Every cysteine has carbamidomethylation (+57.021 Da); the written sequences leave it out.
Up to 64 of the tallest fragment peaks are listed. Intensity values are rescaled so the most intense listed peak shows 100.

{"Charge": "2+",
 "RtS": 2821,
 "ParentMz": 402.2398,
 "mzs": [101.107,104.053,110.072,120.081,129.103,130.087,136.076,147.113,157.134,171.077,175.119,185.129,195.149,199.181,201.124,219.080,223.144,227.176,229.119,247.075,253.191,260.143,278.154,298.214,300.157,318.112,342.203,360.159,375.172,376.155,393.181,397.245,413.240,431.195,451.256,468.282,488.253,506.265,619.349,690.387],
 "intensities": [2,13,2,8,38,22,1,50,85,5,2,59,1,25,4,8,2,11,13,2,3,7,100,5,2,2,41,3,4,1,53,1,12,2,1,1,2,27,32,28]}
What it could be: {"LALIDMK": "99%"}
PTMs: none
Molecular formula: C36H66N8O10S
Monoisotopic mass: 802.4623 Da
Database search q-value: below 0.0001
Protein match: Uncharacterized protein (TPHV1_510029, A0A0B7GZA2)
Protein positions: 118-124
Peak annotations:
| m/z | ion |
|---|---|
| 101.107 | imm(K) |
| 104.053 | imm(M) |
| 129.103 | y1-H2O |
| 130.087 | y1-NH3 |
| 147.113 | y1 |
| 157.134 | a2 |
| 185.129 | b2 |
| 199.181 | int(LI-CO) |
| 201.124 | int(ID-CO) |
| 219.080 | int(DM-CO) |
| 227.176 | int(LI) |
| 229.119 | int(ID) |
| 247.075 | int(DM) |
| 260.143 | y2-H2O |
| 278.154 | y2 |
| 298.214 | b3 |
| 342.203 | int(LID) |
| 360.159 | int(IDM) |
| 375.172 | y3-H2O |
| 376.155 | y3-NH3 |
| 393.181 | y3 |
| 413.240 | int(ALID) |
| 488.253 | y4-H2O |
| 506.265 | y4 |
| 619.349 | y5 |
| 690.387 | y6 |

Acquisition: Conditions of this sample: material: cell pellet. The enzyme used for digestion was trypsin. Measurements were performed with Q Exactive as the instrument.